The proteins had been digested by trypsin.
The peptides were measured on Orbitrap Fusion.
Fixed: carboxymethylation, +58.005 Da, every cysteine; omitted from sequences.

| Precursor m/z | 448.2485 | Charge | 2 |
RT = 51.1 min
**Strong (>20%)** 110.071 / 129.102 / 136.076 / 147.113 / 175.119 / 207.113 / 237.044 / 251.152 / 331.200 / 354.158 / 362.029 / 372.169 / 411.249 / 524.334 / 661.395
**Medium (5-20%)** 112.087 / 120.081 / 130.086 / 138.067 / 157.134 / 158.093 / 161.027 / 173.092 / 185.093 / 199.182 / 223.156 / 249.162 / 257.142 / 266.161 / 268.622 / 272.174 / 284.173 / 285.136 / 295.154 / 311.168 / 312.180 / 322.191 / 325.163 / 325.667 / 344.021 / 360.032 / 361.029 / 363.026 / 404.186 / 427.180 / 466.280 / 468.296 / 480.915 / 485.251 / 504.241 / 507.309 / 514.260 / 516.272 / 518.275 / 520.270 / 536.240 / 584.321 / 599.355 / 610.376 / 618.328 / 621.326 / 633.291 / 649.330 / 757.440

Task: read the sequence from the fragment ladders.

The precursor sits at m/z 448.2485 with charge 2+, so the neutral mass is 894.482 Da.

The y series is read from the C-terminus and starts from water plus a proton (19.018):
y1 175.119: +156.101 = R
y2 312.180: +137.061 = H
y3 411.249: +99.069 = V
y4 524.334: +113.085 = L/I
y5 661.395: +137.061 = H
Subtract the last y ion from the whole peptide (MH+): 234.09 = a gap that fits A + Y, or F + S, or H + P (order open)

b ions: N-terminus first, starting mass one proton (1.007):
b? 372.169: +371.162 = residues left unassigned
b? 485.251: +113.082 = L/I
b? 584.321: +99.070 = V
Gap between the last b ion and the whole peptide (MH+, less water): 293.16 = a gap that fits H + R (order open)

What the steps support is [gap 234.09]HLVHR; they leave the rest open. I and L are not distinguished.

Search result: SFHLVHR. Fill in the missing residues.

234.09: SF, 234.100 by calculation
Peptide mass: 894.482 Da (calculated).

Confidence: 98%
Fragment matches:
y1	175.119
y2	312.180
y3	411.249
y4	524.334
y5	661.395
y5++	331.200
b3	372.169
b4	485.251
b5	584.321
y1-NH3	158.093
y2-NH3	295.154
y4-NH3	507.309
b3-H2O	354.158
a2	207.113
int(HL-CO)	223.156
int(HL)	251.152
int(FH-CO)	257.142
int(FH)	285.136
imm. H	110.071
imm. R-NH3	112.087
imm. F	120.081